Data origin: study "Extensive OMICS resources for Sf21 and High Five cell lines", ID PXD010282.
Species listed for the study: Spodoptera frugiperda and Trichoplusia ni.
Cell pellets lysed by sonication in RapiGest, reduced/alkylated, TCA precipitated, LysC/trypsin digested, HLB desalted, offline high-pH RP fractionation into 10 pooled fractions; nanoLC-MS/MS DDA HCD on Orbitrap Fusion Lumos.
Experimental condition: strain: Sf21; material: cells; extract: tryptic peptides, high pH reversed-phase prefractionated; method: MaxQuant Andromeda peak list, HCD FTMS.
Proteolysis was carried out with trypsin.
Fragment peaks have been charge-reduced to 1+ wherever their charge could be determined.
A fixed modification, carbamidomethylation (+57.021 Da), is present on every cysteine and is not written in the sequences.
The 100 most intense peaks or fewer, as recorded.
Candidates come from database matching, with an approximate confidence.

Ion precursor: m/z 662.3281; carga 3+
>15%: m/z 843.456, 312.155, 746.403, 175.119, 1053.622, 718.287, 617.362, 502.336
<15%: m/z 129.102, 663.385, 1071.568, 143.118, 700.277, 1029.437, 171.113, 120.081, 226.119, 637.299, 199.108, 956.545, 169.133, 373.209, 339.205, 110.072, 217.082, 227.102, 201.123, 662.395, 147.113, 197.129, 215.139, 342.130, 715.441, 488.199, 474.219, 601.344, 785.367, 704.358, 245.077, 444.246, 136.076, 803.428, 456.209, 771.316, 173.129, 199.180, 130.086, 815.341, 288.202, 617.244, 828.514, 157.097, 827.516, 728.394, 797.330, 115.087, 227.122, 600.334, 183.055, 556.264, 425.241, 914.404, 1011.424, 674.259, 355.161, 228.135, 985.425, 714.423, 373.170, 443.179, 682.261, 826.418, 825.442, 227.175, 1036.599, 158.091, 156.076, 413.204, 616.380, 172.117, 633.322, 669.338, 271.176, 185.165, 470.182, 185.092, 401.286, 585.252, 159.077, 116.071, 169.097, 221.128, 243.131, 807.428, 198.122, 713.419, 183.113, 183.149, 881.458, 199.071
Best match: DEKDETPVDLPEDTLLR (99%)
Modifications: none; Theoretical neutral mass: 1983.9637 Da; Error: -0.6 ppm; Cleavages seen: 15 of 16; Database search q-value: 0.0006; Order not fixed by the main ion series: D1-E2
Fragment annotation: 158.091 is y1-NH3; 169.133 is int(PV-CO); 171.113 is int(TP-CO); 172.117 is int(TP-CO) M+1; 175.119 is y1; 197.129 is int(PV); 199.108 is int(TP); 199.180 is int(LL-CO); 215.139 is int(TL); 217.082 is a2; 227.102 is int(PE); 227.175 is int(LL); 245.077 is b2; 271.176 is y2-NH3; 288.202 is y2; 312.155 is int(PVD); 342.130 is int(PED); 355.161 is b3-H2O; 373.170 is b3; 401.286 is y3; 413.204 is int(TPVD); 425.241 is int(PVDL); 443.179 is int(DETP); 474.219 is int(KDET); 488.199 is b4; 502.336 is y4; 556.264 is int(PEDTL); 600.334 is y5-NH3; 617.244 is b5; 617.362 is y5; 700.277 is b6-H2O; 718.287 is b6; 728.394 is y6-H2O; 746.403 is y6; 797.330 is b7-H2O; 815.341 is b7; 825.442 is y7-H2O; 843.456 is y7; 914.404 is b8; 956.545 is y8; 1011.424 is b9-H2O; 1029.437 is b9; 1071.568 is y9